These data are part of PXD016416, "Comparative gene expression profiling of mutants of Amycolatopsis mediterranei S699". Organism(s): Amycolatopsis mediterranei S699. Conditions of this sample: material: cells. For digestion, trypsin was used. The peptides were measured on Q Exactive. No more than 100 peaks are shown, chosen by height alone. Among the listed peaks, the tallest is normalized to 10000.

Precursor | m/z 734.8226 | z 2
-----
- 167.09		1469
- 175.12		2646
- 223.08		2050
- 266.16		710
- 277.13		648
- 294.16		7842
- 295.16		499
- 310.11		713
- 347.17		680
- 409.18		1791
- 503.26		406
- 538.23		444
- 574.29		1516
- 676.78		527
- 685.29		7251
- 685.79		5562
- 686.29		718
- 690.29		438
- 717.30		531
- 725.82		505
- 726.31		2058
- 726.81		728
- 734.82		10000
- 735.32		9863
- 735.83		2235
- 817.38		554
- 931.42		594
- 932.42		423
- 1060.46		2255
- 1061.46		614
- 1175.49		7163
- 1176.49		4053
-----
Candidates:
1. VH[+57.0215]DENNEAGVGDR	70%
Observed mass: 1467.631 Da
Annotated peaks: 175.12 y1 | 266.16 a2 | 294.16 b2 | 295.16 b2 isotope | 310.11 H[+57.0215]D internal | 347.17 y3 | 409.18 b3 | 503.26 y5 | 538.23 b4 | 574.29 y6 | 676.78 y12-NH3²⁺ | 685.29 y12²⁺ | 685.79 y12²⁺ isotope | 686.29 y12²⁺ 2nd isotope | 725.82 prec-H2O²⁺ | 726.31 prec-NH3²⁺ | 726.81 prec-NH3²⁺ isotope | 734.82 prec²⁺ | 735.32 prec²⁺ isotope | 735.83 prec²⁺ 2nd isotope | 817.38 y8 | 931.42 y9 | 932.42 y9 isotope | 1060.46 y10 | 1175.49 y11 | 1176.49 y11 isotope